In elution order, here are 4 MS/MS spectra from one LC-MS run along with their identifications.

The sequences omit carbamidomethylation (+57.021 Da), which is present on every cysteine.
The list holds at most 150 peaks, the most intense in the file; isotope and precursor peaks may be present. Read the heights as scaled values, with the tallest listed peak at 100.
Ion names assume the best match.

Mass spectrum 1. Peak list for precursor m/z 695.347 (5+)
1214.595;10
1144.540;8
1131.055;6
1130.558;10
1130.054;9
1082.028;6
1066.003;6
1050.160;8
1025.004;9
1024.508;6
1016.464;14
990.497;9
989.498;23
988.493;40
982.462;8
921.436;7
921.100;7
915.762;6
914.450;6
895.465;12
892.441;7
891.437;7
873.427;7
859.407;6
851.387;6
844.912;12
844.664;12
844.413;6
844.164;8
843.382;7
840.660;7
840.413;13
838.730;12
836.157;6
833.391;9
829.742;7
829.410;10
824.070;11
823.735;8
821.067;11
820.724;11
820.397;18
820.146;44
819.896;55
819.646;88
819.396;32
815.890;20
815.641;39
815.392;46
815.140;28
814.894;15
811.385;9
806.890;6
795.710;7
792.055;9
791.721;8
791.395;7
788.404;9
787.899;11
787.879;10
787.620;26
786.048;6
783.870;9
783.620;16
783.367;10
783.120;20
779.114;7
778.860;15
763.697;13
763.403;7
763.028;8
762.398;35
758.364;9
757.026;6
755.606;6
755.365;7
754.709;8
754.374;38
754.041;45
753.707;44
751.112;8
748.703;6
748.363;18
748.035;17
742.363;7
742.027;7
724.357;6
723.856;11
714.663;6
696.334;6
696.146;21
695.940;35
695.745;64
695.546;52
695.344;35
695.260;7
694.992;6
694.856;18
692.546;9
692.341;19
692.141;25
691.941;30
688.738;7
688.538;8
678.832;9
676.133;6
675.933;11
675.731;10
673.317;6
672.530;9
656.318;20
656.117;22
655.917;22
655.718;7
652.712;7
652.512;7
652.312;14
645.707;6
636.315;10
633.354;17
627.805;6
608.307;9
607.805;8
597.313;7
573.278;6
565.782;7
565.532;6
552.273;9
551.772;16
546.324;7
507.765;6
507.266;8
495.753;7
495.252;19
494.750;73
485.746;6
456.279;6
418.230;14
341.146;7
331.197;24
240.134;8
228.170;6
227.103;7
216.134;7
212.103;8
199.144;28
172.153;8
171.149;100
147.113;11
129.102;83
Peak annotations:
- 171.149: a2+
- 129.102: y1-H2O+
- 494.750: y9++
- 695.745: p^5 2nd isotope
- 695.546: p^5 isotope
- 754.041: y20+++ isotope
- 753.707: y20+++
- 988.493: y9+
- 754.374: y20+++ 2nd isotope
- 762.398: y7+
- 695.940: p^5 3rd isotope
- 695.344: p^5
- 691.941: p-NH3^5
- 199.144: b2+
- 692.141: p-NH3^5 isotope
- 331.197: y3+
- 989.498: y9+ isotope
- 655.917: y29^5 isotope
- 656.117: y29^5 2nd isotope
- 656.318: y29^5 3rd isotope
- 495.252: y9++ isotope
- 692.341: p-NH3^5 2nd isotope
- 633.354: y6+
- 551.772: y10++
- 418.230: y4+
- 895.465: y16++
- 147.113: y1+
- 787.899: y14++
- 723.856: y13++
- 1214.595: b11+
- 1130.558: y20++ isotope
- 1130.054: y20++
- 788.404: y14++ isotope
- 608.307: b11++ isotope
- 552.273: y10++ isotope
- 990.497: y9+ 2nd isotope
- 1025.004: y18++ isotope
- 692.546: p-NH3^5 3rd isotope
- 607.805: b11++
- 507.266: b9++
- 172.153: a2+ isotope
- 754.709: y20+++ 3rd isotope
- 892.441: y8+ isotope
- 495.753: y9++ 2nd isotope
- 763.403: y7+ isotope
- 216.134: y2-H2O+
- 655.718: y29^5
- 341.146: PNE internal
- 891.437: y8+
- 873.427: y8-H2O+
- 546.324: y5+
- 597.313: y16+++
- 485.746: y9-H2O++
- 1024.508: y18++
- 507.765: b9++ isotope
- 1131.055: y20++ 2nd isotope
- 456.279: b4+
- 724.357: y13++ isotope
Rank 1: VVKEEKANDSNPNEESKKTDKNPEESKSPSK - almost certain
Protein match: Lymphatic vessel endothelial hyaluronic acid receptor 1 (LYVE1, Q9Y5Y7); Protein's organism: Homo sapiens

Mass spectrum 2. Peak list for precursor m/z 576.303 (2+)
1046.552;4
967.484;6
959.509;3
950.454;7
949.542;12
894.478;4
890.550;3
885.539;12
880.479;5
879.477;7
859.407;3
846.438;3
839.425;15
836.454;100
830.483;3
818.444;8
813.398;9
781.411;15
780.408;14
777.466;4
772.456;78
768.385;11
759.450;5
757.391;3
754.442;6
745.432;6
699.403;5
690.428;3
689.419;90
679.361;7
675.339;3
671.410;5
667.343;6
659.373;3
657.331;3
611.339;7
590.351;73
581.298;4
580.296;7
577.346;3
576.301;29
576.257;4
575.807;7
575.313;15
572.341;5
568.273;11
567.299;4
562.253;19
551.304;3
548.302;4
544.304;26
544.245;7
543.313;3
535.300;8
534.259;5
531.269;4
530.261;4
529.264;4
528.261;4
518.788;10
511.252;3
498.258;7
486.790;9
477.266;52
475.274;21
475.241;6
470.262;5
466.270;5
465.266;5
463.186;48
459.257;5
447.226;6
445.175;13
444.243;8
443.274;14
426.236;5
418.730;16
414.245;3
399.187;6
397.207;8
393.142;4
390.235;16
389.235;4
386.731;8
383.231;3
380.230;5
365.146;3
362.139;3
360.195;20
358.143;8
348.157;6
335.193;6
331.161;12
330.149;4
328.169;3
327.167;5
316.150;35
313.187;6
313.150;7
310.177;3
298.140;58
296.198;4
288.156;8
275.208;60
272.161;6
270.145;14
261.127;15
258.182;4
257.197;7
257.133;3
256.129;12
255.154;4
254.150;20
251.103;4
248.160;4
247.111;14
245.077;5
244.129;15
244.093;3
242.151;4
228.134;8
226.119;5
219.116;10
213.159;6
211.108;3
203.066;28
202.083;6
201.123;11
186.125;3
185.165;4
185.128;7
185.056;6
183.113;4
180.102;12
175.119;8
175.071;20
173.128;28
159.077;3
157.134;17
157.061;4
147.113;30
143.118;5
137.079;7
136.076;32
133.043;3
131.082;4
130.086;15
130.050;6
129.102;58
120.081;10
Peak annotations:
- 836.454: y7+
- 689.419: y6+
- 772.456: y7-CH4SO+
- 590.351: y5+
- 275.208: y2+
- 129.102: y1-H2O+
- 298.140: b3-H2O+
- 477.266: y4+
- 463.186: b4+
- 316.150: b3+
- 147.113: y1+
- 576.301: p++
- 203.066: b2+
- 173.128: SI-CO internal
- 544.304: p-CH4SO++
- 475.274: y8++
- 360.195: IM[+15.9949]V internal
- 175.071: a2+
- 562.253: b5+
- 390.235: y3+
- 418.730: y7++
- 130.086: y1-NH3+
- 261.127: IM[+15.9949] internal
- 244.129: DK internal
- 443.274: y8-CH4SO++
- 247.111: M[+15.9949]V internal
- 445.175: b4-H2O+
- 885.539: y8-CH4SO+
- 949.542: y8+
- 331.161: SDK internal
- 201.123: SI internal
- 518.788: y9++
- 219.116: M[+15.9949]V-CO internal
- 813.398: b8-CH4SO+
- 486.790: y9-CH4SO++
- 818.444: y7-H2O+
- 444.243: LSDK internal
- 288.156: a3+
- 386.731: y7-CH4SO++
- 611.339: b6-CH4SO+
- 313.150: SDK-H2O internal
- 544.245: b5-H2O+
- 257.197: y2-H2O+
- 498.258: b5-CH4SO+
- 213.159: VL internal
- 399.187: b4-CH4SO+
- 348.157: SIM[+15.9949] internal
- 185.056: b2-H2O+
- 447.226: SIM[+15.9949]V internal
- 572.341: y5-H2O+
- 459.257: y4-H2O+
- 466.270: y8-H2O++
- 534.259: a5+
- 671.410: y6-H2O+
- 258.182: y2-NH3+
- 567.299: p-H2O++
- 185.165: VL-CO internal
- 183.113: SI-H2O internal
- 330.149: SIM[+15.9949]-H2O internal
- 675.339: b6+
- 657.331: b6-H2O+
- 690.428: y6+ isotope
Rank 1: DSIM[+15.9949]VLSDKK - almost certain
Protein match: Cyclic GMP-AMP phosphodiesterase SMPDL3A (SMPDL3A, Q92484); Protein's organism: Homo sapiens

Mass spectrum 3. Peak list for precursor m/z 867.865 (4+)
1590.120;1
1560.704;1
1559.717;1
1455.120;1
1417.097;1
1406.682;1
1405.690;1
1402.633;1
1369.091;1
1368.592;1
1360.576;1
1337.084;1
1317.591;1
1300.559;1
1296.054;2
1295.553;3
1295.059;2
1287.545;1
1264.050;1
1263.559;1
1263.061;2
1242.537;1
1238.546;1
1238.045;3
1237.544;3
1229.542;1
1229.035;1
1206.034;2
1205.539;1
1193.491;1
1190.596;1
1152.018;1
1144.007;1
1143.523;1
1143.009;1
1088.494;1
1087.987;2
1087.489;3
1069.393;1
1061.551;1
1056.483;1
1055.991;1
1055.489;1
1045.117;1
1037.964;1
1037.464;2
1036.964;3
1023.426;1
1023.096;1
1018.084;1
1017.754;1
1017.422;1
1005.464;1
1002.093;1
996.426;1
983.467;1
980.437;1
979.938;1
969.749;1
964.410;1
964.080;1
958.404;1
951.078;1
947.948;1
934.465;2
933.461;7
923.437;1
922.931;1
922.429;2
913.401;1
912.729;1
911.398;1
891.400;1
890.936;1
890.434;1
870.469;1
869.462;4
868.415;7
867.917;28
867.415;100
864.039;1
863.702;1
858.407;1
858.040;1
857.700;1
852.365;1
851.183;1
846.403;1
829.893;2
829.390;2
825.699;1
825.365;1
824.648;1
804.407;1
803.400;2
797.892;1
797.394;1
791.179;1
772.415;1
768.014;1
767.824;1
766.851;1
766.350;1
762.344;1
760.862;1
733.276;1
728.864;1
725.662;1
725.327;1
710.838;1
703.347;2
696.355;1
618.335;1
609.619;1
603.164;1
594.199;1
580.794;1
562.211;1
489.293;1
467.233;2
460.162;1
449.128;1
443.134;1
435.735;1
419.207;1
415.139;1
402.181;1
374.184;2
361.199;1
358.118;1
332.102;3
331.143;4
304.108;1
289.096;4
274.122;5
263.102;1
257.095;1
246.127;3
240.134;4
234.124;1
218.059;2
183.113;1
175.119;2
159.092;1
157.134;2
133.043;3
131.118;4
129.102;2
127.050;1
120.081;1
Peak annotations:
- 933.461: y7+
- 274.122: b2+
- 331.143: b3+
- 289.096: CGA internal
- 869.462: y7-CH4SO+
- 133.043: immonium C(cam)
- 1238.045: y20++ isotope
- 246.127: a2+
- 1237.544: y20++
- 1087.489: y17++
- 1295.553: y21++ isotope
- 332.102: CGN internal
- 1036.964: y16++
- 218.059: CG internal
- 1295.059: y21++
- 175.119: y1+
- 829.390: y13++
- 934.465: y7+ isotope
- 1087.987: y17++ isotope
- 922.429: y14++
- 467.233: y7++
- 829.893: y13++ isotope
- 1037.464: y16++ isotope
- 1206.034: y20-CH4SO++ isotope
- 1263.061: y21-CH4SO++
- 1296.054: y21++ 2nd isotope
- 703.347: y11++
- 374.184: y5-H2O++
- 402.181: b4+
- 870.469: y7-CH4SO+ isotope
- 1205.539: y20-CH4SO++
- 947.948: y15-CH4SO++
- 1143.009: y18-NH3++
- 1088.494: y17++ 2nd isotope
- 1369.091: y22++ isotope
- 159.092: immonium W
- 760.862: y12++
- 912.729: y22+++
- 922.931: y14++ isotope
- 120.081: immonium F
- 562.211: b5+
- 1368.592: y22++
- 1055.489: y17-CH4SO++
- 923.437: y14++ 2nd isotope
- 1263.559: y21-CH4SO++ isotope
- 1238.546: y20++ 2nd isotope
- 768.014: y18+++
- 1023.096: y25+++
- 797.394: y13-CH4SO++
- 489.293: y3+
- 1264.050: y21-CH4SO++ 2nd isotope
- 725.327: y17+++
- 1055.991: y17-CH4SO++ isotope
- 890.936: y14-CH4SO++ isotope
- 1037.964: y16++ 2nd isotope
- 1023.426: y25+++ isotope
- 449.128: CGAC internal
- 1190.596: y9+
- 361.199: y2+
- 1229.035: y20-NH3++
- 725.662: y17+++ isotope
- 1229.542: y20-NH3++ isotope
- 979.938: y15++
- 733.276: b7+
- 1405.690: y11+
- 863.702: y21+++
- 890.434: y14-CH4SO++
- 797.892: y13-CH4SO++ isotope
- 772.415: y6-CH4SO+
- 825.365: y20+++
- 728.864: y12-CH4SO++
- 864.039: y21+++ isotope
- 825.699: y20+++ isotope
- 1417.097: y23-NH3++
- 618.335: y4+
- 980.437: y15++ isotope
- 1406.682: y11+ isotope
- 263.102: FD internal
- 969.749: y24+++
- 1061.551: y8+
Rank 1: LCGACGNFDGDQTNDWHDSQEKPAM[+15.9949]EKWR - almost certain
Protein match: IgGFc-binding protein (FCGBP, Q9Y6R7); Protein's organism: Homo sapiens

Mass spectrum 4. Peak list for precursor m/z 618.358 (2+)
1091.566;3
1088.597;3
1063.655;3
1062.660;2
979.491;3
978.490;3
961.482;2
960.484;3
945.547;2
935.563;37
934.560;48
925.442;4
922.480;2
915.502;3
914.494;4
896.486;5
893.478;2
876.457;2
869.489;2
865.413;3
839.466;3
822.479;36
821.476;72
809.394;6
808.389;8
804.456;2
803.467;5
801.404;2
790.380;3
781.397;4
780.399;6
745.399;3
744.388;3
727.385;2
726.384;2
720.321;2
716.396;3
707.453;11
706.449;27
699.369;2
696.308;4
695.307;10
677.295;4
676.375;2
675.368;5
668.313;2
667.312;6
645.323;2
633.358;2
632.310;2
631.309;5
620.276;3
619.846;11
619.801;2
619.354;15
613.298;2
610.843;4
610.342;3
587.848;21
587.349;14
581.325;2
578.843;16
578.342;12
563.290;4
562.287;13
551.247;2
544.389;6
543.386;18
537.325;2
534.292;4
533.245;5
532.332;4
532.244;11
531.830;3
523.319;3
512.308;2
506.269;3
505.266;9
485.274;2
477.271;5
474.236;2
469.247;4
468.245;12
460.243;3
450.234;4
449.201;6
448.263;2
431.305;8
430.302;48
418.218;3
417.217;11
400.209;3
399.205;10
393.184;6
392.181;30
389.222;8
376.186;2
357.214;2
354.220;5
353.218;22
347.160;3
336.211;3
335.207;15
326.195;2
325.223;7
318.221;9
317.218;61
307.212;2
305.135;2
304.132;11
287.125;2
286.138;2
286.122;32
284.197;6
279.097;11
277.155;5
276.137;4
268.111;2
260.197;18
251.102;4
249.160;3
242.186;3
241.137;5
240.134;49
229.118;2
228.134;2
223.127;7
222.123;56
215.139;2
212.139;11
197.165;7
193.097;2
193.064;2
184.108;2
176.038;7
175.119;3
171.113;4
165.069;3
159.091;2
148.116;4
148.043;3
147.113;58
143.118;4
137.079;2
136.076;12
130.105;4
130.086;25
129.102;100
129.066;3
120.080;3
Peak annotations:
- 129.102: y1-H2O+
- 821.476: y7+
- 317.218: y3+
- 147.113: y1+
- 934.560: y8+
- 430.302: y4+
- 935.563: y8+ isotope
- 822.479: y7+ isotope
- 392.181: LDY internal
- 706.449: y6+
- 130.086: y1-NH3+
- 260.197: y2+
- 543.386: y5+
- 136.076: immonium Y
- 707.453: y6+ isotope
- 318.221: y3+ isotope
- 505.266: LDYI internal
- 431.305: y4+ isotope
- 544.389: y5+ isotope
- 284.197: ILG internal
- 393.184: LDY internal isotope
- 803.467: y7-H2O+
- 130.105: y1-H2O+ isotope
- 148.116: y1+ isotope
- 242.186: y2-H2O+
- 506.269: LDYI internal isotope
- 523.319: y9-NH3++
- 531.830: y9++
- 357.214: KLD internal
- 137.079: immonium Y isotope
- 1062.660: y9+
- 804.456: y7-NH3+
Rank 1: [+42.0106]-MKLDYILGLK - highly likely; MK[+42.0106]LDYILGLK - less likely
The peaks do not settle the modification site.
Protein match: Small ribosomal subunit protein uS4 (RPS9, P46781); Protein's organism: Homo sapiens

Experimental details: The sample originates from Homo sapiens. Sample details: clinical group: histologically normal; time: fetal; material: gut; extract: basic reversed-phase peptide fractionation; method: basic reversed-phase fractionation, LTQ Orbitrap Elite; fraction: 03. Protein cleavage by trypsin. Fragmented using HCD.